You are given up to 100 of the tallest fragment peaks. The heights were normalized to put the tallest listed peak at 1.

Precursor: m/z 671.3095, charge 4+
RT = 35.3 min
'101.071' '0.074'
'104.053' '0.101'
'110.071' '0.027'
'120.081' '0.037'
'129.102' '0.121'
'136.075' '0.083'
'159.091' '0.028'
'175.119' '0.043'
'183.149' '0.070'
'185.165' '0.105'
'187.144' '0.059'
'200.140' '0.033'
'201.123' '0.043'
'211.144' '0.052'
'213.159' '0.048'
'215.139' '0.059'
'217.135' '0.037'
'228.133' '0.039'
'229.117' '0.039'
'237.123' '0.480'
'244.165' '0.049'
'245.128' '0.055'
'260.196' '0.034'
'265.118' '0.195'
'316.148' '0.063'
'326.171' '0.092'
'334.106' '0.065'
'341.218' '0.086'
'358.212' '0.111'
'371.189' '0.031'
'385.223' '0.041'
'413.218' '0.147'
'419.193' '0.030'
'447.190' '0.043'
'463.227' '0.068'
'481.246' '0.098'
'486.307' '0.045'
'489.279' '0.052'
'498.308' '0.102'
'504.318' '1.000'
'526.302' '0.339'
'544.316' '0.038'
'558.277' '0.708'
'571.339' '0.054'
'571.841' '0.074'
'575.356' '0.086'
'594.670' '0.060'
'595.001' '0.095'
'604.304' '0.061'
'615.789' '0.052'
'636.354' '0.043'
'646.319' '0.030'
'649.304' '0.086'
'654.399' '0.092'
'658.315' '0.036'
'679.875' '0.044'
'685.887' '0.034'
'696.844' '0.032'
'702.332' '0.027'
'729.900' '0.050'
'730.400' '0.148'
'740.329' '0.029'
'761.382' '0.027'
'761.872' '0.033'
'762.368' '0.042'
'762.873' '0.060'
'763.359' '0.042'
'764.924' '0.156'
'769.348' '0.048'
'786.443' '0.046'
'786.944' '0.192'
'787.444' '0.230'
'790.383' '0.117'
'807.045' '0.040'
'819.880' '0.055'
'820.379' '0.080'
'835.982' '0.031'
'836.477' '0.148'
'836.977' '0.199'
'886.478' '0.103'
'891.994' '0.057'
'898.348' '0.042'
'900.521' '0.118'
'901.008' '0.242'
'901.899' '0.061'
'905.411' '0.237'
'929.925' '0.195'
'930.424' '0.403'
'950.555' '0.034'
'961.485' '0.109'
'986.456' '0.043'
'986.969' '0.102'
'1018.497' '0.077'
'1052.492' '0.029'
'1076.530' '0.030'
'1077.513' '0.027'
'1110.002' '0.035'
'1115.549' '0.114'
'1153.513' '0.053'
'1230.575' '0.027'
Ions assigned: y1 = 175.119 | y5 = 463.227 | y6 = 649.304 | y9 = 961.485 | y9 2+ = 481.246 | y12 2+ = 646.319 | y13 2+ = 696.844 | y14 2+ = 762.368 | y15 2+ = 819.880 | y17 2+ = 929.925 | y18 2+ = 986.456 | b2 = 265.118 | y6-H2O 2+ = 316.148 | a2 = 237.123 | imm(M) = 104.053 | imm(Y) = 136.075 | imm(W) = 159.091 | y14 2+ isotope = 762.873 | y15 2+ isotope = 820.379 | y17 2+ isotope = 930.424
Best candidate: TYLSDMIGYDMTSKDPSKWGSSGR
Assignment confidence: secure, 99%
Other contenders: -
Modifications: none; Mass error: -0.5 ppm; Explained intensity: 23%; Backbone bonds with an ion: 11 of 23; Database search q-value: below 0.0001; Taxon: Akkermansia muciniphila; Neutral mass: 2681.209 Da

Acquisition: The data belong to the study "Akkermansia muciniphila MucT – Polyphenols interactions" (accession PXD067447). Taxonomy: Akkermansia muciniphila ATCC BAA-835. Experimental condition: strain: MucT (ATCC BAA-835); material: cells; medium: basal medium; treatment: vehicle control; time: 21 h. For digestion, trypsin was used. Mass spectrometer Orbitrap Exploris 480, fragmentation HCD.